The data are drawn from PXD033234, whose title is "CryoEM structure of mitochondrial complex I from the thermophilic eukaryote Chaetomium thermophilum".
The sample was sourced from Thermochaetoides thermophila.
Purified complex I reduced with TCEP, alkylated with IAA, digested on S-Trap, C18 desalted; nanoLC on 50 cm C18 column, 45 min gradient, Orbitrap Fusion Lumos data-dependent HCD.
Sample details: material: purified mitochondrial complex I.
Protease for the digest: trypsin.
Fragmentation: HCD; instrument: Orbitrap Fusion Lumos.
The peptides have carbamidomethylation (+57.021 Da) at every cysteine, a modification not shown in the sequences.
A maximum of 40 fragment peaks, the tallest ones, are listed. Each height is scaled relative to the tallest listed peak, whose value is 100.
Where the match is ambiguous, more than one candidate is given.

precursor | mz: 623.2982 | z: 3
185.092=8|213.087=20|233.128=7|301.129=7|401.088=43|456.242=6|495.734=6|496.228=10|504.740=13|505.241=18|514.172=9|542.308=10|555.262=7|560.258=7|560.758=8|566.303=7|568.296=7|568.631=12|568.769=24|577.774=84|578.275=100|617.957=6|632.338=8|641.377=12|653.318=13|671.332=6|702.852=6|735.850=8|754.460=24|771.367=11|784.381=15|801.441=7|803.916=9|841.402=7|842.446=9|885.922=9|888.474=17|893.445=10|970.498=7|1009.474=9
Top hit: WNYVSDEDVKDVDRK (fairly high, 90%)
Mods: none
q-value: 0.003
From protein: alpha-glucosidase (CTHT_0064960, G0SG42)
Residues: 415-429
Organism: Chaetomium thermophilum
Neutral mass: 1866.873 Da
Marked peaks: 632.338 y5, 653.318 y11++, 702.852 y12++, 784.381 y13++, 841.402 y14++, 301.129 b2